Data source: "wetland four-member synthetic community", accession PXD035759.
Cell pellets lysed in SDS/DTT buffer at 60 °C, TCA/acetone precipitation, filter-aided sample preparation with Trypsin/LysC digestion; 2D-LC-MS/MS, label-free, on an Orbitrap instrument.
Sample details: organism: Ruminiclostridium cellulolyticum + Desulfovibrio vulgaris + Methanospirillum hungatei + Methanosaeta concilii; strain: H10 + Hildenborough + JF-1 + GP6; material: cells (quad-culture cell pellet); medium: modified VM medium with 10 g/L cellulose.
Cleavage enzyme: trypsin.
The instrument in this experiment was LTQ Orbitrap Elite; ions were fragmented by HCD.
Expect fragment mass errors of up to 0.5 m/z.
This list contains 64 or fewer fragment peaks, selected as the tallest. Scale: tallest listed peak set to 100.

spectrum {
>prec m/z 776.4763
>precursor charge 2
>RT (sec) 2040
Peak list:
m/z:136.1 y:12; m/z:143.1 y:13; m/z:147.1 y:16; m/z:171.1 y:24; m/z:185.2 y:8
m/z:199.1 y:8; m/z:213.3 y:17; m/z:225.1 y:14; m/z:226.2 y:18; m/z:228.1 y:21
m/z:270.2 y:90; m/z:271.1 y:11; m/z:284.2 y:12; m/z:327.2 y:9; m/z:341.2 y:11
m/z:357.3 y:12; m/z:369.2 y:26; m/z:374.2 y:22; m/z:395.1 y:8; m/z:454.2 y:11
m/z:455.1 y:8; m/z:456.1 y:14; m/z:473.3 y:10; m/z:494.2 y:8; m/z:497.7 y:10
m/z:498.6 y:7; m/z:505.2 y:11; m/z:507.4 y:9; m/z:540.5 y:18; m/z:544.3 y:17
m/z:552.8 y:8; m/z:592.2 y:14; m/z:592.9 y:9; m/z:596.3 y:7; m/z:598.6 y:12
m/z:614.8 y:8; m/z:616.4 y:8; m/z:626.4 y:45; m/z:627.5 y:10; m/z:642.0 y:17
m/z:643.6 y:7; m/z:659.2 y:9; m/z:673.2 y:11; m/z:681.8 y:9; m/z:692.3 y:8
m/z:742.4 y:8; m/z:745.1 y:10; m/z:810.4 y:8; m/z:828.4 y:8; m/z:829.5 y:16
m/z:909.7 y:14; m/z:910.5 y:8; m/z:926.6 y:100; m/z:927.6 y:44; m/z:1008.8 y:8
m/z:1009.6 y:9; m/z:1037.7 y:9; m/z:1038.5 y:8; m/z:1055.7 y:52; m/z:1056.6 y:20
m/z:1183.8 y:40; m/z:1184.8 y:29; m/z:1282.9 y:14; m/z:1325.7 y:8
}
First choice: GIVVKEPSVVAVNIK (99%)
PTMs: none
Elemental formula: C71H126N18O20
Monoisotopic mass: 1550.9396 Da
Precursor error: -1.0 ppm
Precursor neutral mass: 1550.938 Da
Residues whose order the peaks leave open: G1-I2, N13-I14
Assigned peaks: y9 (926.6); b3 (270.2); y10 (1055.7); b6 (626.4); y9 isotope (927.6); y11 (1183.8); y11 isotope (1184.8); b4 (369.2); b2 (171.1); y3 (374.2); y10 isotope (1056.6); b11(2+) (540.5); y5 (544.3); y12(2+) (642.0); y1 (147.1); y8 (829.5); y12 (1282.9); a2 (143.1); y3-17 (357.3); a4 (341.2); b6 isotope (627.5); y4 (473.3); y10-18 (1037.7); y7 (742.4); b8 (810.4); b10 (1008.8); y6 (643.6)